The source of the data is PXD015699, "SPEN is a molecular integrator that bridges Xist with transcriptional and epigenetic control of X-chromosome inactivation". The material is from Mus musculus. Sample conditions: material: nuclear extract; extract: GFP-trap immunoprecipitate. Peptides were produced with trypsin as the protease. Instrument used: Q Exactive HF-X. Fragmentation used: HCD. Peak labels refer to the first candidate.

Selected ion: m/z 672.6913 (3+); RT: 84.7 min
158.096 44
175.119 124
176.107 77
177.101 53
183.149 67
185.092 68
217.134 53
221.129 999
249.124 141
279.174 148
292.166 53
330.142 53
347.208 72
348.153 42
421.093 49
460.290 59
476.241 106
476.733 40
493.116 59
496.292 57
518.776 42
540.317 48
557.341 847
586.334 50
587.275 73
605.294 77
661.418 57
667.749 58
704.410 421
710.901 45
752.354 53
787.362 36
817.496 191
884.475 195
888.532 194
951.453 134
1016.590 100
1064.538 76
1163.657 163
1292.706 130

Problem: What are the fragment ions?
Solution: 175.119 [y1] | 347.208 [y3] | 460.290 [y4] | 557.341 [y5] | 279.174 [y5^2] | 704.410 [y6] | 817.496 [y7] | 888.532 [y8] | 1016.590 [y9] | 1163.657 [y10] | 1292.706 [y11] | 710.901 [y12^2] | 884.475 [y15^2] | 249.124 [b2] | 540.317 [y5-NH3] | 221.129 [a2] | 185.092 [internal-PS] | 292.166 [internal-YK] | 605.294 [internal-PSYKE]

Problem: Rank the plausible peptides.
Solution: TFPSYKEFQALFPLTAR - 99%

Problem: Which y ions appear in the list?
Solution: y1, y3, y4, y5, y6, y7, y8, y9, y10, y11, y12 and y15.

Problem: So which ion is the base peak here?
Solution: The peak at m/z 221.129 belongs to a2, i.e. the first 2 residues (TF), charge 1+, minus CO.